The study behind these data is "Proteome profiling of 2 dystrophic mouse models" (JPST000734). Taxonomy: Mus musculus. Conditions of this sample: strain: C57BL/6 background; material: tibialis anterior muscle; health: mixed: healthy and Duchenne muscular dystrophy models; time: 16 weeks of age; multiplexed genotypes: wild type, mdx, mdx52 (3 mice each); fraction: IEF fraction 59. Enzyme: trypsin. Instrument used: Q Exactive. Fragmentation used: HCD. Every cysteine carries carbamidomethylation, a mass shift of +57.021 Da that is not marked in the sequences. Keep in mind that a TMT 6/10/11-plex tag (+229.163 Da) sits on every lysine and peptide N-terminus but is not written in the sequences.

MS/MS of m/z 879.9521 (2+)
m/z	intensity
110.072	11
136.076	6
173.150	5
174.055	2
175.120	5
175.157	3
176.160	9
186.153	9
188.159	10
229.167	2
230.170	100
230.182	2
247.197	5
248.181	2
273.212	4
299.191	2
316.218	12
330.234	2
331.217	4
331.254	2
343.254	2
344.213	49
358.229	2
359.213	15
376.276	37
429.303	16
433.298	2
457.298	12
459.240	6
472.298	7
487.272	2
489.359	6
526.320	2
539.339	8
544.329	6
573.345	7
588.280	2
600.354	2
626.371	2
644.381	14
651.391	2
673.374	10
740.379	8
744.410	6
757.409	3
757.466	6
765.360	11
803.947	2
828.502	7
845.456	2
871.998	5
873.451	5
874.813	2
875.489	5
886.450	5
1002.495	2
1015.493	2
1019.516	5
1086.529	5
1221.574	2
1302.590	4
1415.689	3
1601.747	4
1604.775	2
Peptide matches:
1) NISEAEEW(+31.99)YK 0.90
Modified residues: dioxidation on W8; Molecular formula: C73[13C]8H121N15[15N]2O26; Calculated mass: 1757.8878 Da; Error: +1.1 ppm; Intensity explained: 59%; Protein match: Desmin (Des, P31001); Location: 287-296; Organism: Mus musculus; Order not shown by the fragments: none
Matched peaks:
mz,ion
376.276,y1
539.339,y2
757.409,y3
886.450,y4
1015.493,y5
1086.529,y6
1415.689,y9
344.213,b1
457.298,b2
544.329,b3
673.374,b4
744.410,b5
873.451,b6
1002.495,b7
740.379,y3-NH3
526.320,b3-H2O
316.218,a1
429.303,a2
845.456,a6
136.076,imm(Y)
230.170,intact tag